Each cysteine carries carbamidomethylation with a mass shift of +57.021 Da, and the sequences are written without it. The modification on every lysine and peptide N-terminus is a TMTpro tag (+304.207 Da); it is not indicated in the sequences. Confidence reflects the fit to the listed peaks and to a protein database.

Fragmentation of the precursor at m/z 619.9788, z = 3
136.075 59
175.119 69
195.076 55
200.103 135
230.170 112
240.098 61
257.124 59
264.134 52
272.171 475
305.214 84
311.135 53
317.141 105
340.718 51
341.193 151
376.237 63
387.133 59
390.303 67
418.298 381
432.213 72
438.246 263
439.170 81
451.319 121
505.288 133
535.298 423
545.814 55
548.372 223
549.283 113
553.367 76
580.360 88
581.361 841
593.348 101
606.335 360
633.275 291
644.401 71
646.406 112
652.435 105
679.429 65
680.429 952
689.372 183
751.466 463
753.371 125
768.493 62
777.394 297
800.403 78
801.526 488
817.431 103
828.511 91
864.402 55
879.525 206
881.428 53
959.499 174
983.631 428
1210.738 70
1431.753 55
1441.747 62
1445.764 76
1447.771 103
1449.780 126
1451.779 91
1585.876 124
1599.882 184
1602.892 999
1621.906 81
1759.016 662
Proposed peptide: LYVAQQM[Oxidation]APPS[Phospho]PR - 0.99
Modified residues: oxidation on M7 and phosphorylation on S11
Calculated monoisotopic mass: 1856.9181 Da
Precursor error: -1.9 ppm
Explained intensity: 48%
Cleavages seen: 9 of 12
Protein's organism: Mus musculus
Order taken from the database: Q6-A8
Peak assignments:
136.075 59 imm Y
175.119 69 y1
195.076 55 n/a
200.103 135 internal-AQ
230.170 112 n/a
240.098 61 n/a
257.124 59 internal-QQ
264.134 52 n/a
272.171 475 y2
305.214 84 whole tag
311.135 53 n/a
317.141 105 y5²⁺
340.718 51 n/a
341.193 151 y3-H3PO4
376.237 63 n/a
387.133 59 n/a
390.303 67 a1
418.298 381 b1
432.213 72 n/a
438.246 263 y4-H3PO4
439.170 81 y3
451.319 121 n/a
505.288 133 n/a
535.298 423 y5-H3PO4
545.814 55 n/a
548.372 223 n/a
549.283 113 n/a
553.367 76 a2
580.360 88 n/a
581.361 841 b2
593.348 101 n/a
606.335 360 y6-H3PO4
633.275 291 y5
644.401 71 n/a
646.406 112 n/a
652.435 105 a3
679.429 65 n/a
680.429 952 b3
689.372 183 n/a
751.466 463 b4
753.371 125 y7-H3PO4
768.493 62 n/a
777.394 297 n/a
800.403 78 n/a
801.526 488 n/a
817.431 103 n/a
828.511 91 n/a
864.402 55 n/a
879.525 206 b5
881.428 53 y8-H3PO4
959.499 174 n/a
983.631 428 n/a
1210.738 70 n/a
1431.753 55 n/a
1441.747 62 n/a
1445.764 76 n/a
1447.771 103 n/a
1449.780 126 n/a
1451.779 91 n/a
1585.876 124 n/a
1599.882 184 n/a
1602.892 999 n/a
1621.906 81 n/a
1759.016 662 n/a

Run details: Sampled organism(s): Mus musculus. The peptides come from proteins digested with trypsin. Instrument of acquisition: Orbitrap Fusion Lumos.